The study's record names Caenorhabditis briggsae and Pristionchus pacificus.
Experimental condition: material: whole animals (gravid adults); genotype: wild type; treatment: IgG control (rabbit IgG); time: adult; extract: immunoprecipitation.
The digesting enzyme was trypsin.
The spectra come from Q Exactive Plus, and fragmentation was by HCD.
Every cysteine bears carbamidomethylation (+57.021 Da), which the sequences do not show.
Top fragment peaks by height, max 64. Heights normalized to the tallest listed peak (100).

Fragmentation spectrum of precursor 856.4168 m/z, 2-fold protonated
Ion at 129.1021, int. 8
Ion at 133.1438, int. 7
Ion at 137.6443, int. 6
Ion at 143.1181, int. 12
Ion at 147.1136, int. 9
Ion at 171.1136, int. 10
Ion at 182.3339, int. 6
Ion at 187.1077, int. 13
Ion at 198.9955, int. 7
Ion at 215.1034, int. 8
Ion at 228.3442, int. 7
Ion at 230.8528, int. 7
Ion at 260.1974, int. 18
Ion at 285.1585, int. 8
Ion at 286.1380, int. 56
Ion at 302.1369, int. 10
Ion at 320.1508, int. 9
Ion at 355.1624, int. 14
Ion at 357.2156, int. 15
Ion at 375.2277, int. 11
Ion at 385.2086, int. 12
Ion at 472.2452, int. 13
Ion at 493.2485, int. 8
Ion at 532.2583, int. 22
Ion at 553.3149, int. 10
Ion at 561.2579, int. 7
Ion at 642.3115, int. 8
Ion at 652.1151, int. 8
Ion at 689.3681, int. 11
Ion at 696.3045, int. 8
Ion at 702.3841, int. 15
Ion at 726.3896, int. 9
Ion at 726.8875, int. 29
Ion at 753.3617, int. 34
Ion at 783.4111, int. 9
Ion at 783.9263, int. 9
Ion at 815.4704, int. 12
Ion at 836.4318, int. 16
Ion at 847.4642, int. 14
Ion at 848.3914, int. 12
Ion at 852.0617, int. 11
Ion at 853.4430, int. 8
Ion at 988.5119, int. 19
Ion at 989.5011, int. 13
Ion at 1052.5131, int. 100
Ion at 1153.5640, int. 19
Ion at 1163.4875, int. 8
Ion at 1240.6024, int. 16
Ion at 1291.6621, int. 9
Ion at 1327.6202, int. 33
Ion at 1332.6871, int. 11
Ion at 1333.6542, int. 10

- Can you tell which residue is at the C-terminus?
  K, lysine.

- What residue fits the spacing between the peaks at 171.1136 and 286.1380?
  The peaks are 115.0244 apart, matching aspartate (D) with residue mass 115.0269.

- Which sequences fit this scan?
  AVDVSSTPTTPYAM(+15.99)QK
Certainty: 99%

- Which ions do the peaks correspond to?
  129.1021 = y1-18, 143.1181 = a2, 147.1136 = y1, 171.1136 = b2, 187.1077 = internal VS, 215.1034 = internal VD, 286.1380 = b3, 302.1369 = internal DVS, 357.2156 = a4, 385.2086 = b4, 472.2452 = b5, 493.2485 = y4, 642.3115 = b7-18, 689.3681 = y6-64, 753.3617 = y6, 988.5119 = y9-64, 1052.5131 = y9, 1153.5640 = y10, 1240.6024 = y11, 1327.6202 = y12